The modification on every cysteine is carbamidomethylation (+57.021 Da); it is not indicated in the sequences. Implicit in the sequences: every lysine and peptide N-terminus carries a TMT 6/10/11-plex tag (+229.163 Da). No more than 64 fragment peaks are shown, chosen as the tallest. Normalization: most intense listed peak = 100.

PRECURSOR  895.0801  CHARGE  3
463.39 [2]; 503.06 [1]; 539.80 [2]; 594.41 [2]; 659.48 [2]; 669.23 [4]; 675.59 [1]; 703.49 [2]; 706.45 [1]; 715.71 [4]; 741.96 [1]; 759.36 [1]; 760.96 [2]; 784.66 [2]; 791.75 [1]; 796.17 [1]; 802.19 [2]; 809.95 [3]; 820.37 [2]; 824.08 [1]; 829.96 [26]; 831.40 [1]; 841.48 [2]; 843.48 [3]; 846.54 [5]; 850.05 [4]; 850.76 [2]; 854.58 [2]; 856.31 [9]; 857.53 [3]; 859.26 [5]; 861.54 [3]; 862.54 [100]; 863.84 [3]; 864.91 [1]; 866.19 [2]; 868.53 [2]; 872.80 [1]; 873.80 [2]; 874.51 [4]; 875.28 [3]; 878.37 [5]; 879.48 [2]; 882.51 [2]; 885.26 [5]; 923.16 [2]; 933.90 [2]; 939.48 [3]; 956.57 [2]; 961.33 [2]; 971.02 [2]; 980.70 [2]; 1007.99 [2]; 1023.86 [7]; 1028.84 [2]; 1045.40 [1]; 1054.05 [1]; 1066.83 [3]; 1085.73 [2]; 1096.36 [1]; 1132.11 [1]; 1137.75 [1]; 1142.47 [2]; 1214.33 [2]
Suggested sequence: KPPEFEGGESLS[Phospho]SGS[Phospho]LCQR (40%) or KPPEFEGGESLS[Phospho]S[Phospho]GSLCQR (20%) or KPPEFEGGESLSS[Phospho]GS[Phospho]LCQR (15%) or KPPEFEGGES[Phospho]LSSGS[Phospho]LCQR (5%)
Observed mass: 2682.218 Da
Annotation (top candidate): b12-H3PO4++ (850.05) | prec-H3PO4+++ (862.54)

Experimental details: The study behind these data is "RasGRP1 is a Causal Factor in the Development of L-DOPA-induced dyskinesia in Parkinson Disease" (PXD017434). The sample was obtained from Mus musculus. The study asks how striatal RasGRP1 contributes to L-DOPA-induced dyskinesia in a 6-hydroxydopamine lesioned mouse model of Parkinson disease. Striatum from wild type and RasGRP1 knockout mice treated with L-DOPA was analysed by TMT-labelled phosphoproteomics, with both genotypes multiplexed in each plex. Striatum lysed in RIPA, acetone precipitated, reduced/alkylated, trypsin digested, TMT labelled and pooled; phosphopeptides enriched with Fe-NTA; nanoLC on PepMap C18 (240 min gradient), Orbitrap Fusion SPS-MS3. Conditions of this sample: material: striatum; treatment: L-DOPA; extract: phosphopeptide enrichment (Fe-NTA). The proteins were cleaved with trypsin. The mass spectrometer used was Orbitrap Fusion, with CID as the fragmentation method. Fragment m/z values are accurate only to about 0.5.